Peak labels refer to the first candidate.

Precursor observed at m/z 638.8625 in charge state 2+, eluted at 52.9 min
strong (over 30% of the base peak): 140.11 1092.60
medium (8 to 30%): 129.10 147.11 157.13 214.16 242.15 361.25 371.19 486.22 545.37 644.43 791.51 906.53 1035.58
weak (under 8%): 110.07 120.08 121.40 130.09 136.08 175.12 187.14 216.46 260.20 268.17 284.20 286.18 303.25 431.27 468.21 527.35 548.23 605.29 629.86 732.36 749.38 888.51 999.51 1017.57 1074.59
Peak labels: 147.11 [y1], 260.20 [y2], 361.25 [y3], 545.37 [y4], 644.43 [y5], 791.51 [y6], 906.53 [y7], 1035.58 [y8], 1092.60 [y9], 242.15 [b2], 371.19 [b3], 486.22 [b4], 732.36 [b6], 129.10 [y1-H2O], 130.09 [y1-NH3], 527.35 [y4-H2O], 1017.57 [y8-H2O], 1074.59 [y9-H2O], 468.21 [b4-H2O], 157.13 [a1], 214.16 [a2], 629.86 [prec-H2O++], 268.17 [int K[+56.0262]T-H2O], 284.20 [int VK[+56.0262]], 286.18 [int K[+56.0262]T], 431.27 [int FVK[+56.0262]], 120.08 [immonium F]
Ranking:
#1 K[+56.0262]GEDFVK[+56.0262]TLK | 85%
#2 another sequence or form | 15%
Mods: propionylation on K1 and propionylation on K7; Chemical formula: C59H97N13O18; Protein match: Malate dehydrogenase, mitochondrial (MDH2, P40926); Residues: 329-338; Species: Homo sapiens; Order taken from the database: none

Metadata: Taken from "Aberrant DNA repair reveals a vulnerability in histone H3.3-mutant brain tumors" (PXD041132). The origin of the sample is Homo sapiens. Sample conditions: strain: U2OS; material: cells (histone gel bands from total extract). enzyme=trypsin. The peptide ions were fragmented by HCD; the mass spectrometer was Q Exactive HF.